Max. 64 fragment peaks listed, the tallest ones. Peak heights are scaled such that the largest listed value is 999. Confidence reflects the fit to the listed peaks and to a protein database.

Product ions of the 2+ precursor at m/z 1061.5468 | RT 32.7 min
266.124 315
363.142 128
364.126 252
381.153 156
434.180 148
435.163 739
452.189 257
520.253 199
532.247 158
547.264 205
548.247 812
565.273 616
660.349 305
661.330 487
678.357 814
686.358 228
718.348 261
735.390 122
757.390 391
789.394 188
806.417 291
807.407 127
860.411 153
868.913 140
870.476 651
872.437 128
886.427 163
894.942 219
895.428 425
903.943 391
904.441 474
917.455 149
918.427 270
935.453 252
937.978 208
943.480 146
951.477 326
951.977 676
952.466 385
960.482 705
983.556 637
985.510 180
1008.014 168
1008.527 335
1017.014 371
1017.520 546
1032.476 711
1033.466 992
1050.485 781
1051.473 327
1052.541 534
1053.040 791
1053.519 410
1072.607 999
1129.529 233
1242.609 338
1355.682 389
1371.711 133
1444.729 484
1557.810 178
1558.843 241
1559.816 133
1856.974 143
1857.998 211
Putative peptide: QHDALLGAEDPKLSEMALLA - very strong
Calculated mass: 2121.0776 Da | Matched intensity: 75% | Bonds covered: 12 of 19 | Precursor neutral mass: 2121.079 Da | Order not shown by the fragments: Q1-H2, P11-A17
Assigned peaks:
266.124  b_2+
363.142  b_3-H2O+
364.126  b_3-NH3+
381.153  b_3+
434.180  b_4-H2O+
435.163  b_4-NH3+
452.189  b_4+
547.264  b_5-H2O+
548.247  b_5-NH3+
565.273  b_5+
660.349  b_6-H2O+
661.330  b_6-NH3+
678.357  b_6+
686.358  b_13-NH3++
718.348  b_7-NH3+
735.390  b_7+
789.394  b_8-NH3+
806.417  b_8+
894.942  b_17-H2O++
895.428  b_17-NH3++
903.943  b_17++
904.441  b_17++ 13C
917.455  b_9-H2O+
918.427  b_9-NH3+
935.453  b_9+
951.477  b_18-H2O++
951.977  b_18-NH3++
960.482  b_18++
1008.014  b_19-H2O++
1008.527  b_19-NH3++
1017.014  b_19++
1017.520  b_19++ 13C
1032.476  b_10-H2O+
1033.466  b_10-NH3+
1050.485  b_10+
1052.541  precursor-H2O++
1053.040  precursor-NH3++
1072.607  y_10+
1129.529  b_11-H2O+
1371.711  b_13-NH3+
1444.729  y_14+
1557.810  y_15+
1856.974  y_18+

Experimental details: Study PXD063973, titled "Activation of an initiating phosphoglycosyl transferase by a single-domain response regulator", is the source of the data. Species sampled: Myxococcus xanthus DK 1622. Experimental condition: strain: DK1622 background; material: cells. Proteolysis: trypsin. How were the spectra acquired? On Orbitrap Exploris 480, using HCD.